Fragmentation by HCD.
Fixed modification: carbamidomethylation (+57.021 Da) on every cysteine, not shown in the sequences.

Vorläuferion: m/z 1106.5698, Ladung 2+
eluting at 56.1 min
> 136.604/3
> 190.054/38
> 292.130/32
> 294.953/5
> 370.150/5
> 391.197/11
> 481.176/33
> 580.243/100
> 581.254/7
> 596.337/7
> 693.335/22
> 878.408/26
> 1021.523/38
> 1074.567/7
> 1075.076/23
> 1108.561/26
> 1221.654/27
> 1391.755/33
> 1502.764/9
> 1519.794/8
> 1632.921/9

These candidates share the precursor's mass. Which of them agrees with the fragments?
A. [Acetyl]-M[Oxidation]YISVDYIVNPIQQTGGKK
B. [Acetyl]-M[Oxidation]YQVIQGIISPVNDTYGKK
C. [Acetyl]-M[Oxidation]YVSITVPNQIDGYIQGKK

[Acetyl]-M[Oxidation]YQVIQGIISPVNDTYGKK, option B.

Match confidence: 0.99
Explained peaks: 596.337 -> y5, 1021.523 -> y9, 1108.561 -> y10, 1221.654 -> y11, 1391.755 -> y13, 1519.794 -> y14, 1632.921 -> y15, 190.054 -> b1, 481.176 -> b3, 580.243 -> b4, 693.335 -> b5, 878.408 -> b7, 1502.764 -> y14-NH3, 1074.567 -> precursor-CH4SO++, 292.130 -> internal-YQ, 391.197 -> internal-YQV